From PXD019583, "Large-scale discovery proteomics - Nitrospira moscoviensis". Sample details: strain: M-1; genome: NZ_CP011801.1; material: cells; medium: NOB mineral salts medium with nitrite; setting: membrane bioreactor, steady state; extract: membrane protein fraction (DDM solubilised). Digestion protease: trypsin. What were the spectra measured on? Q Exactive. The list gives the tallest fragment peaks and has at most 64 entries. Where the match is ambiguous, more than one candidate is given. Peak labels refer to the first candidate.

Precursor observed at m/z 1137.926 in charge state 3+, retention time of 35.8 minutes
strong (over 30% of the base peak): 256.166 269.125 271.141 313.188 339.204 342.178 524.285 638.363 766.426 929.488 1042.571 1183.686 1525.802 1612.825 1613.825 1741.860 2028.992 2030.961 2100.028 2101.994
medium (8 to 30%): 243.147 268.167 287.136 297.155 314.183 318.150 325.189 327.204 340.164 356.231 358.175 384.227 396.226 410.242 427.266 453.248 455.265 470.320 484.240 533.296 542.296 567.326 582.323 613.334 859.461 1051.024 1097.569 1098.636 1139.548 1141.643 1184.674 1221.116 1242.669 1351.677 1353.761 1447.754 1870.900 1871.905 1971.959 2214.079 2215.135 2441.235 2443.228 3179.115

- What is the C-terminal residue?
  Lysine (K)

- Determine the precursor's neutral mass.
  The value is 3410.756 Da, the product of (m/z − 1.00728) and 3.

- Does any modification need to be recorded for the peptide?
  Yes: oxidation on M10.

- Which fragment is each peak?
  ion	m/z
y4	567.33
y5 +A	638.36
y6 +Q	766.43
y7 +Y	929.49
y8 +L	1042.57
y9 +V	1141.64
y10 +T	1242.67
y13 +PGE	1525.80
y14 +S	1612.83
y15 +E	1741.86
y16 +E	1870.90
y17 +T	1971.96
y18 +G	2028.99
y19 +A	2100.03
b3 +ALA	256.17
b4 +A	327.20
b5 +G	384.23
b6 +A	455.27
b7 +S	542.30
b8 +A	613.33
b7-H2O	524.29
a5	356.23
a6	427.27
int(AAGA)	271.14
int(AGAS)	287.14
int(LAAG)	313.19
int(AVM(ox))	318.15
int(PGETV)	484.24
y14+i	1613.83
y16+i	1871.91

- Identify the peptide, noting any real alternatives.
  ALAAGASAVM(ox)LGGLLAGTEESPGETVLYQARTYK
P(correct): 0.99
Close rivals: none found

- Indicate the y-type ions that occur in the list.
  y4, y5, y6, y7, y8, y9, y10, y13, y14, y15, y16, y17, y18 and y19.

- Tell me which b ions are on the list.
  b3, b4, b5, b6, b7 and b8.

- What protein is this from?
  Inosine-5'-monophosphate dehydrogenase (guaB, A0A0K2G9X3), residues 349 to 382.